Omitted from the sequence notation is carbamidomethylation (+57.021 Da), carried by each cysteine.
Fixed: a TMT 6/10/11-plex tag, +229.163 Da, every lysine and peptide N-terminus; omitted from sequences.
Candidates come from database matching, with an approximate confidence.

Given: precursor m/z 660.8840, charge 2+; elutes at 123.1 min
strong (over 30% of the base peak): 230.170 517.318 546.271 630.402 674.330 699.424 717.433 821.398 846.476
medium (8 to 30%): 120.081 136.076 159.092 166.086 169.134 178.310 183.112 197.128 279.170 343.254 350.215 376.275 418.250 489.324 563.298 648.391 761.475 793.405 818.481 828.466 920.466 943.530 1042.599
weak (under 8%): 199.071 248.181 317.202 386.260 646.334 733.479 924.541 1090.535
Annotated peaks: 166.086 y1; 279.170 y2; 317.202 b1; 418.250 b2; 517.318 b3; 630.402 b4; 717.433 b5; 846.476 b6; 943.530 b7; 1042.599 b8; 699.424 b5-H2O; 828.466 b6-H2O; 489.324 a3; 818.481 a6; 169.134 int. PV-CO; 197.128 int. PV; 120.081 imm(F); 230.170 cleaved tag
Suggested sequence: STVLSEPVLF (prob. 0.99)
Mods: only the fixed ones
Intensity explained: 56%
Bonds covered: 9 of 9
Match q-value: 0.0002
Protein match: Oxaloacetate tautomerase FAHD1, mitochondrial (Fahd1, Q8R0F8)
Position in protein: 33-42
Species: Mus musculus
Observed mass: 1319.753 Da

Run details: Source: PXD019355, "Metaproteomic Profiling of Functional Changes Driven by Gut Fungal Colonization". Origin (species): Mus musculus. Recorded for this sample: material: jejunal tissue. For digestion, trypsin was used. The instrument was Orbitrap Fusion Lumos, and the fragmentation method was HCD.